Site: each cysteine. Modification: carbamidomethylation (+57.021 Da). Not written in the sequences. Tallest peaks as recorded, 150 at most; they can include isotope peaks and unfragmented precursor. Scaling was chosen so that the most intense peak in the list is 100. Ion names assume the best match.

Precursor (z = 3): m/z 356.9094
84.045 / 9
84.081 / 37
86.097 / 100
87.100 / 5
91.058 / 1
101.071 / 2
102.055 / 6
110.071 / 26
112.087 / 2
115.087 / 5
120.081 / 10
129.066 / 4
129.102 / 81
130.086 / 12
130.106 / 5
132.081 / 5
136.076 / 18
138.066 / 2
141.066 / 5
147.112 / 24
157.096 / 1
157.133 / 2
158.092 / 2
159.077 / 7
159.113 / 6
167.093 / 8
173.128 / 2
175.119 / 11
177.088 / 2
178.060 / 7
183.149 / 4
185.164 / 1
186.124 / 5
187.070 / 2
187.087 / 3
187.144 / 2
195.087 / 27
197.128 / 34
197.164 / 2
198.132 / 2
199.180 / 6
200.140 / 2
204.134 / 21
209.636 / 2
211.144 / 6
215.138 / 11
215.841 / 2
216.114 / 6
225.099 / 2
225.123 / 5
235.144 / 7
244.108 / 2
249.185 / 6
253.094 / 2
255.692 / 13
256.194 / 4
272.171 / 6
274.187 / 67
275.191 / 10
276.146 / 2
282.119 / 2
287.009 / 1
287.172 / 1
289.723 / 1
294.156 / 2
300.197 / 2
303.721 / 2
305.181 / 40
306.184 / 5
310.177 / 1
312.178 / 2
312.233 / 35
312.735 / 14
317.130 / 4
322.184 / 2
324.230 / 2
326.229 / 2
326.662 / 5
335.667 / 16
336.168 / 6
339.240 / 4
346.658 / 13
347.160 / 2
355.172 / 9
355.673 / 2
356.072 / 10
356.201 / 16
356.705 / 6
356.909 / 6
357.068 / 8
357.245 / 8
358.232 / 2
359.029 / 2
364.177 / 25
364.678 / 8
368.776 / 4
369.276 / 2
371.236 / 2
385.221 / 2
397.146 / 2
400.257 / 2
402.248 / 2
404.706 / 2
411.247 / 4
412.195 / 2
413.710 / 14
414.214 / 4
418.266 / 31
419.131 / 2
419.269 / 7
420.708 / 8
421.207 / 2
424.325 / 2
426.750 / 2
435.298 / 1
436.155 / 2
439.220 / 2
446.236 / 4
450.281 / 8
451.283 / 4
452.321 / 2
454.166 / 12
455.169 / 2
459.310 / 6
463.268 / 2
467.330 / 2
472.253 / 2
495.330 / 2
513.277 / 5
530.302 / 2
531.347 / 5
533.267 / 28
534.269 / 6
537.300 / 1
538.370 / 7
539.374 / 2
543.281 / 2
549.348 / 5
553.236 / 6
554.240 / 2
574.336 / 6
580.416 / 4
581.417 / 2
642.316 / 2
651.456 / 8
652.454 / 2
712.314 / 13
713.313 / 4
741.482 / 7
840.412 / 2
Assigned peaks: 147.112 y1, 204.134 y2, 305.181 y3, 418.266 y4, 209.636 y4^2, 531.347 y5, 741.482 y7, 435.298 y8^2, 200.140 b2, 538.370 b5, 651.456 b6, 326.229 b6^2, 129.102 y1-18, 130.086 y1-17, 186.124 y2-18, 287.172 y3-18, 400.257 y4-18, 356.909 parent^3, 324.230 PLI internal, 339.240 KPL internal, 452.321 KPLI internal, 467.330 KKPL internal, 84.081 K-17 immonium, 86.097 L/I immonium, 87.100 L/I immonium 13C, 130.106 y1-18 13C, 306.184 y3 13C, 357.245 parent^3 13C, 419.269 y4 13C, 539.374 b5 13C, 652.454 b6 13C
Candidate: AKKPLIITGK (secure, 99%)
PTMs: none | Chemical formula: C50H93N13O12 | Calculated mass: 1067.7067 Da | Share of listed intensity explained: 36% | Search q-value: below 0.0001 | Observed mass: 1067.706 Da | Order taken from the database: A1-K2, P4-L5

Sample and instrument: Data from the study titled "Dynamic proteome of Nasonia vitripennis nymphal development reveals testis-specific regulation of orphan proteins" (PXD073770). This one is from Nasonia vitripennis. Digestion enzyme: trypsin. The measurements were made on Q Exactive HF.